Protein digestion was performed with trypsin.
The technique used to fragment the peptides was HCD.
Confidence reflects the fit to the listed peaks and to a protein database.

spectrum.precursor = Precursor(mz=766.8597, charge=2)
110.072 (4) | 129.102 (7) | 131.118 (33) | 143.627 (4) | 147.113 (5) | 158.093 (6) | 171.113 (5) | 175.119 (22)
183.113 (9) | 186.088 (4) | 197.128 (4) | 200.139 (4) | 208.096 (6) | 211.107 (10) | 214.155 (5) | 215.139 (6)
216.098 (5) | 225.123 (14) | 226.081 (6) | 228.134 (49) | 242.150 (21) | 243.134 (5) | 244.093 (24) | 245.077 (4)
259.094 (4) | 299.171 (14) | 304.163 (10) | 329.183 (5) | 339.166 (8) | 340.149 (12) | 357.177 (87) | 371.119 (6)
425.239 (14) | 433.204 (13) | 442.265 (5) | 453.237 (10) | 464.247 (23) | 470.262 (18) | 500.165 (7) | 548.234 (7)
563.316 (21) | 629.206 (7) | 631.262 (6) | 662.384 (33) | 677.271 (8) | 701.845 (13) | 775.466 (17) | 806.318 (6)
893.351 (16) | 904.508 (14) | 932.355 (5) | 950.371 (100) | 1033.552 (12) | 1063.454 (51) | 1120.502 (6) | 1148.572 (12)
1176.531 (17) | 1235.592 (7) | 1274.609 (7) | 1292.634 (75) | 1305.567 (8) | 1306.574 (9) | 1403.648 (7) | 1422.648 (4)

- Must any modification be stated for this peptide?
  Negative.

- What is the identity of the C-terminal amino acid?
  Arginine, R.

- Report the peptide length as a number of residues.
  Residues: 13.

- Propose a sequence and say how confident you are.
    INELIGSEEDEER (confidence 0.99)

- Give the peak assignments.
  158.093,y1-NH3
171.113,int(IG)
175.119,y1
200.139,a2
211.107,b2-NH3
215.139,int(EL-CO)
216.098,int(NE-CO)
225.123,int(EL-H2O)
226.081,int(NE-H2O)
228.134,b2
243.134,int(EL)
244.093,int(NE)
245.077,int(ED)
259.094,int(EE)
304.163,y2
329.183,a3
339.166,b3-H2O
340.149,b3-NH3
357.177,b3
433.204,y3
442.265,a4
453.237,b4-NH3
470.262,b4
548.234,y4
677.271,y5
806.318,y6
893.351,y7
932.355,y8-H2O
950.371,y8
1063.454,y9
1176.531,y10

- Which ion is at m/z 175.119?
  The signal at m/z 175.119 is annotated y1: the last residue (R), charge 1+.